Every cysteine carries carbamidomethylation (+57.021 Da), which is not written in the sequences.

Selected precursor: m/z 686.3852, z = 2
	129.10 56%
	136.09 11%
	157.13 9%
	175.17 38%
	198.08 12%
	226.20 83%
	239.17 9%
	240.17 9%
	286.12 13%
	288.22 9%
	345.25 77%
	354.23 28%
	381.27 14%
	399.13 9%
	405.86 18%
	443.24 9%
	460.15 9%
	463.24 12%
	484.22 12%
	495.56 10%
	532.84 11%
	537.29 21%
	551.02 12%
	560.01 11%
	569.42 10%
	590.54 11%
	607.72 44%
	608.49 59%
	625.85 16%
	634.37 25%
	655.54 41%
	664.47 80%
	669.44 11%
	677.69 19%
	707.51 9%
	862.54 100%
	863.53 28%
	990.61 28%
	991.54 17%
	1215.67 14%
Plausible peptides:
#1 GVPQKPLDGVSFK, probability 0.99
Matched intensity: 51%
Labelled peaks: y3+ at 381.27, y5+ at 537.29, y8+ at 862.54, y9+ at 990.61, y10++ at 560.01, y11+ at 1215.67, y11++ at 608.49, b2+ at 157.13, y4-NH3+ at 463.24, y6-H2O+ at 634.37, y10-H2O++ at 551.02, a2+ at 129.10, a3+ at 226.20, a4+ at 354.23, precursor-H2O++ at 677.69, y8+ isotope at 863.53

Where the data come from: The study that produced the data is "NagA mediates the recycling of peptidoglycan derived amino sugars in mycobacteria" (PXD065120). The specimen is from Mycolicibacterium smegmatis. Conditions of this sample: material: whole cells; medium: Middlebrook 7H9; time: mid-exponential phase (OD600 0.8); genotype: wild type. Proteolytic enzyme: trypsin. The data come from Orbitrap Fusion. Expect fragment mass errors of up to 0.5 m/z.